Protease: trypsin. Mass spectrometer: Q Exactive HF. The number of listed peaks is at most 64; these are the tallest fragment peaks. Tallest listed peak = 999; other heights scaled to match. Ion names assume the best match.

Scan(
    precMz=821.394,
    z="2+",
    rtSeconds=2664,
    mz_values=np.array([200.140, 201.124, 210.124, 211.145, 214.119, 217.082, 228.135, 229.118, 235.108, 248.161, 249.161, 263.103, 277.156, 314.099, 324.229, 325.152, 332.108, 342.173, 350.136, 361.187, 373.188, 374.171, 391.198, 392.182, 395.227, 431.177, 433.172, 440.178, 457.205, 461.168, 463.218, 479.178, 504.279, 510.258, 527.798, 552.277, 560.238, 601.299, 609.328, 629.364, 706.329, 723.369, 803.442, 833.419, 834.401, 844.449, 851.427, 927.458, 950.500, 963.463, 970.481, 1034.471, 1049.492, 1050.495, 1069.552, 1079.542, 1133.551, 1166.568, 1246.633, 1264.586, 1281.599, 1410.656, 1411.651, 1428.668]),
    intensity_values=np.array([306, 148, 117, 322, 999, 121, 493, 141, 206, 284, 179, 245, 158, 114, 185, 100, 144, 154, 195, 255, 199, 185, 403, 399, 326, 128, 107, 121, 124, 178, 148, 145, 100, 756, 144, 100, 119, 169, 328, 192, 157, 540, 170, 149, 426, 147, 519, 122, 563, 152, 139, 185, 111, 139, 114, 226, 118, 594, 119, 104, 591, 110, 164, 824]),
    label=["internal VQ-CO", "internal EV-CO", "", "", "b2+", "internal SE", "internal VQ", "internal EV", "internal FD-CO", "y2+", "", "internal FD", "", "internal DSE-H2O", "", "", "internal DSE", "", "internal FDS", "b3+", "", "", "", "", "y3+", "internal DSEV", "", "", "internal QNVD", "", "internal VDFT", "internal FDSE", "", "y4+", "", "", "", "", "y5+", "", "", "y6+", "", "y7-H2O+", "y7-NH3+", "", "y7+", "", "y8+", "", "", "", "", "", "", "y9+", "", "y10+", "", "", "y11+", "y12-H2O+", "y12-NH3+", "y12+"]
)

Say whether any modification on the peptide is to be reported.
Negative.

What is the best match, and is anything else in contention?
NVFDSEVQNVDFTK (99%)

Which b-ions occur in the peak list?
b2 and b3.

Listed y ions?
y2, y3, y4, y5, y6, y7, y8, y9, y10, y11 and y12.